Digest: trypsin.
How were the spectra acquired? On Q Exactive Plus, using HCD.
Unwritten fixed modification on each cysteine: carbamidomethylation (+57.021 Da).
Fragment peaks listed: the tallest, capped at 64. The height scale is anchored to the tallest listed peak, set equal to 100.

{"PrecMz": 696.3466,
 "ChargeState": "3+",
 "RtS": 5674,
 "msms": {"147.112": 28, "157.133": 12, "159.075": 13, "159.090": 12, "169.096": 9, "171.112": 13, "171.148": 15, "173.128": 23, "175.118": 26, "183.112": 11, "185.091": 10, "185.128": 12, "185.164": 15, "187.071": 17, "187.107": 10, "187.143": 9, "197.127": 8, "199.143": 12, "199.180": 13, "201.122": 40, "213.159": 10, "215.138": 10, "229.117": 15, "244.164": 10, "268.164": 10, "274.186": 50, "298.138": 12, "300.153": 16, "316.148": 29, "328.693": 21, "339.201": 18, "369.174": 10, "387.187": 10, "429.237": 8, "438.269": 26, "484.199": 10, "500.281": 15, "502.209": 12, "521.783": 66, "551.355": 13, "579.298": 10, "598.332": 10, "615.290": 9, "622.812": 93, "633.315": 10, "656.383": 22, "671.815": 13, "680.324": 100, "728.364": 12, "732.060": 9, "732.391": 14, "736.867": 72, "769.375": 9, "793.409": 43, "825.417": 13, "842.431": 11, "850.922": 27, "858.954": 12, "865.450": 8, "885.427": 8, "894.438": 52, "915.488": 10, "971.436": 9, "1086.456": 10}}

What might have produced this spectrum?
{"ADISDLLDSDSLADRPEVR": "high, 99%"}

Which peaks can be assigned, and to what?
157.133 [int LA-CO], 159.075 [a2+], 173.128 [int IS-CO], 175.118 [y1+], 183.112 [int IS-H2O], 185.128 [int LA], 187.071 [b2+], 201.122 [int IS], 229.117 [int DI], 274.186 [y2+], 298.138 [int DIS-H2O], 300.153 [b3+], 316.148 [int DIS], 328.693 [y5++], 369.174 [b4-H2O+], 387.187 [b4+], 484.199 [b5-H2O+], 500.281 [y4+], 502.209 [b5+], 521.783 [y9++], 579.298 [y10++], 615.290 [b6+], 622.812 [y11++], 656.383 [y5+], 671.815 [y12-NH3++], 680.324 [y12++], 736.867 [y13++], 793.409 [y14++], 825.417 [y7-NH3+], 850.922 [y15++], 885.427 [y16-H2O++], 894.438 [y16++]

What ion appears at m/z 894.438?
It is y16++ at m/z 894.438: the last 16 residues (SDLLDSDSLADRPEVR), charge 2+.

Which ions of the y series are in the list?
y1, y2, y4, y5, y9, y10, y11, y12, y13, y14, y15 and y16.

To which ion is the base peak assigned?
That's y12++ at m/z 680.324, in other words the last 12 residues (DSDSLADRPEVR), charge 2+.